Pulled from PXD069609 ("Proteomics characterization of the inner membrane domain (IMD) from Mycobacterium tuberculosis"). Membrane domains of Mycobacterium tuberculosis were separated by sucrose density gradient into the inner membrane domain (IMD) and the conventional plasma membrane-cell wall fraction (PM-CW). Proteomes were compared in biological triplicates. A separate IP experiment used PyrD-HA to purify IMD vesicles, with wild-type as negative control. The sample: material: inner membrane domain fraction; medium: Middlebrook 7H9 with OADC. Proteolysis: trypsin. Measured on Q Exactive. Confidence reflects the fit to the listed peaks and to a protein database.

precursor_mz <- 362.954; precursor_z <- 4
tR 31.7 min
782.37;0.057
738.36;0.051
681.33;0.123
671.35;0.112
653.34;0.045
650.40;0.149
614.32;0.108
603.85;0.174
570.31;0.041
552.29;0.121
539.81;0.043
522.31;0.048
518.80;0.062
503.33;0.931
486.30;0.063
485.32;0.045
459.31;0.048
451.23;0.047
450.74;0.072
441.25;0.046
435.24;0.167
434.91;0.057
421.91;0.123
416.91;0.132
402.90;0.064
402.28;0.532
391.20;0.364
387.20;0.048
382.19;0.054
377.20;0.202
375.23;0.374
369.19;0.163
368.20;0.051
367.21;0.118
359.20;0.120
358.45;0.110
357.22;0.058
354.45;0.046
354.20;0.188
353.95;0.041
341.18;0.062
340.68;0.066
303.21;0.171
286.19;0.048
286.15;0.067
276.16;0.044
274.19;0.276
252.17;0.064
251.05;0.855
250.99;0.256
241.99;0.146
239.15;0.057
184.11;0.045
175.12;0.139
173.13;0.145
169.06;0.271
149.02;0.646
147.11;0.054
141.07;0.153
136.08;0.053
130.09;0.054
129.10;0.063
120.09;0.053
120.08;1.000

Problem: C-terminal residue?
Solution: The residue is lysine (K).

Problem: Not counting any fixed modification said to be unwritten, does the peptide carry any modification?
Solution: No reportable modification.

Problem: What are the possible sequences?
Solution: QGGGIRETFTVRK
Match probability: 0.99

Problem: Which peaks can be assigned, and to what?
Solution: 120.08 is F immonium; 129.10 is y1-18; 130.09 is y1-17; 147.11 is y1; 169.06 is b2-17; 252.17 is y4^2; 276.16 is b6-18^2; 286.15 is RE internal; 286.19 is y2-17; 303.21 is y2; 340.68 is b7-18^2; 341.18 is b7-17^2; 357.22 is TVR internal; 358.45 is precursor-18^4; 369.19 is RET-18 internal; 387.20 is RET internal; 391.20 is b8-18^2; 402.28 is y3; 402.90 is y10^3; 421.91 is y11^3; 434.91 is b12^3; 485.32 is y4-18; 486.30 is y4-17; 503.33 is y4; 518.80 is y8^2; 552.29 is b6-17; 603.85 is y10^2; 650.40 is y5; 681.33 is b7-17; 782.37 is b8-17